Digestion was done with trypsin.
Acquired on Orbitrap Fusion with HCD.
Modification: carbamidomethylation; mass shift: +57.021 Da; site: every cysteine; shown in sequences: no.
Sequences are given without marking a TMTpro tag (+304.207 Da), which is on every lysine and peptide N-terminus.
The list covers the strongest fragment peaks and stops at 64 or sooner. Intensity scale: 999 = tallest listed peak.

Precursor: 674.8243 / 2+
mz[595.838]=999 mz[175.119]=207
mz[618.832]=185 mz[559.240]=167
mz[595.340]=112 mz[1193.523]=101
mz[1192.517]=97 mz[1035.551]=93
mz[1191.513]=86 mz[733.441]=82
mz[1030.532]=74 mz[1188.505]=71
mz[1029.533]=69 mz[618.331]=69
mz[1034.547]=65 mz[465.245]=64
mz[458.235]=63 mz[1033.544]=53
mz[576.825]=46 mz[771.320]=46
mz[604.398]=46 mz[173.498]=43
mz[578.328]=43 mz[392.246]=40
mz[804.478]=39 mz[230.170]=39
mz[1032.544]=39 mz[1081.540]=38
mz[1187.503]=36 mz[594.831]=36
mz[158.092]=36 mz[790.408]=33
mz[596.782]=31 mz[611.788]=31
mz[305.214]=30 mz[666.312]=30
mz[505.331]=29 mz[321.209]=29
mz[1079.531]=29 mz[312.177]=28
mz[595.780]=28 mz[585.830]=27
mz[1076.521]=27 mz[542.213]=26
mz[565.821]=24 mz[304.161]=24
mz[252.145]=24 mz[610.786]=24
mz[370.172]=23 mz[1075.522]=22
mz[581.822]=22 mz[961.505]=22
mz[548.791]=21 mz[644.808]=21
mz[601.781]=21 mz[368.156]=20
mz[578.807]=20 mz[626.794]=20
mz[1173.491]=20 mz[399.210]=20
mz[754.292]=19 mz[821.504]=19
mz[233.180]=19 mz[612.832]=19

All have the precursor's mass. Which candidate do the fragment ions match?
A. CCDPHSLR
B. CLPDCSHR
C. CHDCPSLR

Option B. Matched b and y fragment ions: 2 for A, 8 for B and 2 for C.

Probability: 99%
Fragment matches:
| m/z | ion |
|---|---|
| 158.09 | y1-NH3 |
| 175.12 | y1 |
| 305.21 | tag ion |
| 312.18 | y2 |
| 399.21 | y3 |
| 465.25 | b1 |
| 542.21 | y4-NH3 |
| 559.24 | y4 |
| 578.33 | b2 |
| 666.31 | precursor-NH3^2+ |
| 754.29 | y6-NH3 |
| 771.32 | y6 |
| 790.41 | b4 |